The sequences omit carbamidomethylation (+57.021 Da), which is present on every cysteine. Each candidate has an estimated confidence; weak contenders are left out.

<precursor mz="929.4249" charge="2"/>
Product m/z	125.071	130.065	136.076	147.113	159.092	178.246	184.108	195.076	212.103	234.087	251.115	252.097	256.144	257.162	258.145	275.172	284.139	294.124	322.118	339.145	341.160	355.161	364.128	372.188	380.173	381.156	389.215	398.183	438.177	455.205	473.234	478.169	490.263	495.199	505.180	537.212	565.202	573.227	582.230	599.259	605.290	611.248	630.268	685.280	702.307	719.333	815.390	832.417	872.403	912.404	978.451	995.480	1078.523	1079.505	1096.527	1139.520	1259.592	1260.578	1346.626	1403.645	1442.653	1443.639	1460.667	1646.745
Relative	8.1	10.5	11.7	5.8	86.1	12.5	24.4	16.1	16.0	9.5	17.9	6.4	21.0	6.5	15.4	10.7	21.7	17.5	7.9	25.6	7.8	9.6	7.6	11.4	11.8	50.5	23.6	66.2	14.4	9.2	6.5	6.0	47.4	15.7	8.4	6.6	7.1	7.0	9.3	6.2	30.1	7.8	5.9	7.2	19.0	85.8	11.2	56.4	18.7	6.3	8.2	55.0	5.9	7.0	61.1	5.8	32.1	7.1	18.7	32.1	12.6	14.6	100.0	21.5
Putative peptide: NPWGGSYTYINDTNQK (near certain, 99%)
Elemental formula: C82H116N22O28; Mass error: +1.2 ppm; Intensity explained: 85%; Backbone bonds with an ion: 15 of 15; Source protein: N-terminal methylation protein (Moth_1551, Q2RI79); Taxon: Moorella thermoacetica; Neutral mass: 1856.835 Da; Order taken from the database: none
Marked peaks: y1 147.113, y2 275.172, y3 389.215, y4 490.263, y5 605.290, y6 719.333, y7 832.417, y8 995.480, y9 1096.527, y10 1259.592, y11 1346.626, y12 1403.645, y13 1460.667, y14 1646.745, y15(2+) 872.403, b2 212.103, b3 398.183, b4 455.205, b6 599.259, b10 1139.520, y2-H2O 257.162, y2-NH3 258.145, y3-NH3 372.188, y4-NH3 473.234, y6-NH3 702.307, y7-NH3 815.390, y8-NH3 978.451, y9-H2O 1078.523, y9-NH3 1079.505, y13-H2O 1442.653, y13-NH3 1443.639, b2-NH3 195.076, b3-H2O 380.173, b3-NH3 381.156, b4-NH3 438.177, b5-NH3 495.199, b6-NH3 582.230, a2 184.108, internal-PW-CO 256.144, internal-PW 284.139, internal-PWG 341.160, imm. Y 136.076, imm. W 159.092

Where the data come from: Species of origin: Moorella thermoacetica ATCC 39073. The sample: strain: ATCC 39073. Digestion enzyme: trypsin. The peptide ions were fragmented by HCD; the mass spectrometer was Orbitrap Fusion Lumos.